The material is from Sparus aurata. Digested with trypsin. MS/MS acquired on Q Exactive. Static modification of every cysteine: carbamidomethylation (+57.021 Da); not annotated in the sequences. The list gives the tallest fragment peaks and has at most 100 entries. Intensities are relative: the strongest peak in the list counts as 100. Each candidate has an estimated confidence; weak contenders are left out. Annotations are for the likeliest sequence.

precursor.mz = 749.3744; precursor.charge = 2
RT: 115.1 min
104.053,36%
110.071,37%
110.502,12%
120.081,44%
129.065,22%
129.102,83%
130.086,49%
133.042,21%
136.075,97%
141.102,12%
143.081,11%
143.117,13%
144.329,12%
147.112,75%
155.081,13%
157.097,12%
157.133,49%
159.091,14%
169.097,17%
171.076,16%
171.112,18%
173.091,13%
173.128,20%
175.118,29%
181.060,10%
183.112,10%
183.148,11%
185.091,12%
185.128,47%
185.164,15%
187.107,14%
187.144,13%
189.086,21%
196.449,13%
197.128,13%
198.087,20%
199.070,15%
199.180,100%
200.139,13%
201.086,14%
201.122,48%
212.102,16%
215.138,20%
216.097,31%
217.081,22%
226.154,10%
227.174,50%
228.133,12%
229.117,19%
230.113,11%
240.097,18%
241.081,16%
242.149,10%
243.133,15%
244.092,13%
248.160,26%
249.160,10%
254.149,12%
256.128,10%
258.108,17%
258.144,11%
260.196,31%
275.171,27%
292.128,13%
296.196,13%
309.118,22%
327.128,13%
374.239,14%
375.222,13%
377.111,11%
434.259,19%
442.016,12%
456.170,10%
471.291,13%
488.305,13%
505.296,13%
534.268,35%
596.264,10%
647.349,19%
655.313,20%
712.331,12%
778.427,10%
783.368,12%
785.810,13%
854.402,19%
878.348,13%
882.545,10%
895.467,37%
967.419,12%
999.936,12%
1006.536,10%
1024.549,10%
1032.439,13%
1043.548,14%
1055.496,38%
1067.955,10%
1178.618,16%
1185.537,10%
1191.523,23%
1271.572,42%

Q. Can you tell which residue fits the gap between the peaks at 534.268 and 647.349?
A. The difference is 113.081, which corresponds to leucine or isoleucine (L/I), residue mass 113.084.

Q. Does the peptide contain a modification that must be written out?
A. No, nothing to report.

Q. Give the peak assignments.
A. 147.112 = y1; 275.171 = y3; 374.239 = y4; 534.268 = y5; 647.349 = y6; 895.467 = y8; 1055.496 = y9; 1271.572 = y11; 227.174 = b2; 129.102 = y1-H2O; 130.086 = y1-NH3; 200.139 = y2-H2O; 201.122 = y2-NH3; 258.144 = y3-NH3; 296.196 = b3-H2O; 199.180 = a2; 228.133 = internal VGA; 377.111 = internal SEC; 120.081 = F immonium; 133.042 = C(cam) immonium

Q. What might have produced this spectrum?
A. LLSECFTLCVGAK
Estimated confidence: 0.99